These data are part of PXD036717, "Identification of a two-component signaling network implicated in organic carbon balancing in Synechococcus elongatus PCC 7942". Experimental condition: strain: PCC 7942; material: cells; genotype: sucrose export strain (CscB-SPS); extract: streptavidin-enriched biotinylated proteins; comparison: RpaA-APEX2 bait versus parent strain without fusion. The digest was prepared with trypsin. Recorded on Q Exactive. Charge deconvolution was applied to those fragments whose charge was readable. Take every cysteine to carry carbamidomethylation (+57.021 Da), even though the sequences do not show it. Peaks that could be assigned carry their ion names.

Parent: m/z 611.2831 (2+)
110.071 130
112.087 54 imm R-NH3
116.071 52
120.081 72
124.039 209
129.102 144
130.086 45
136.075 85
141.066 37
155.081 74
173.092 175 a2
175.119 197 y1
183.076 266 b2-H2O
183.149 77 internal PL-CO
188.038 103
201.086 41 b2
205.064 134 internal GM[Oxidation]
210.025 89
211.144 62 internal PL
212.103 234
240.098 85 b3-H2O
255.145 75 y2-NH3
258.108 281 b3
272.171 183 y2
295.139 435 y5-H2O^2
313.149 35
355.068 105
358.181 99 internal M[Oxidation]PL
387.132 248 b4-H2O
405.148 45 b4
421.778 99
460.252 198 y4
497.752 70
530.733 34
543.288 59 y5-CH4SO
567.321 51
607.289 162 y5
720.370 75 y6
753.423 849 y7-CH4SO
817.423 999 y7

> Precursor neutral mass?
1220.552 Da; that is (m/z − 1.00728) times 2.

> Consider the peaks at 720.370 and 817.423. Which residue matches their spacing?
Observed difference: 97.053. Matching residue: proline (P). Residue mass: 97.053.

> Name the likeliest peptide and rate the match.
EAGM[Oxidation]PLM[Oxidation]STPR (almost certain)